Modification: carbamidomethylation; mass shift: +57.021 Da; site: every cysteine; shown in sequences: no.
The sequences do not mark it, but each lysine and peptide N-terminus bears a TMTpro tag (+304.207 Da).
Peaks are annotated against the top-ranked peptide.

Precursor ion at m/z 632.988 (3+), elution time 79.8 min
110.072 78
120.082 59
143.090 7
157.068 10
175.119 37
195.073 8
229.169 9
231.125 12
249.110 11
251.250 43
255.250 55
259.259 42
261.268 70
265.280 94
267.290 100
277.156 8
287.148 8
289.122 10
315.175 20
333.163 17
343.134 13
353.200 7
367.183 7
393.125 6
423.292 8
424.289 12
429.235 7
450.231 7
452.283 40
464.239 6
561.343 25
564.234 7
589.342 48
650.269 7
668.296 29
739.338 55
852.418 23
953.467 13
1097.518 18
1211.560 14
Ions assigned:
immonium H	110.07
immonium F	120.08
y(1)+	175.12
a(1)+	424.29
b(5)++	429.24
b(1)+	452.28
b(6)-NH3++	464.24
a(2)+	561.34
y(5)-NH3+	564.23
b(2)+	589.34
y(6)+	668.30
y(7)+	739.34
y(8)+	852.42
y(9)+	953.47
y(11)+	1097.52
y(12)+	1211.56
Proposed peptide: FHPNGSTLASSGFDR
Probability: 99%
Next best: -
Elemental formula: C77[13C]7H126N22[15N]2O26
Monoisotopic mass: 1895.9451 Da
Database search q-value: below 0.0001
Protein: U5 small nuclear ribonucleoprotein 40 kDa protein (Snrnp40, A0A8C2LIM2)

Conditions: The biological material was derived from Cricetulus griseus. Sample details: run type: fraction series; strain: CHO-K1 GS; material: cells; extract: tryptic peptides, high pH reversed-phase fraction; fraction: fraction 3. Protease used: trypsin. The mass spectrometer used for acquisition was timsTOF Pro.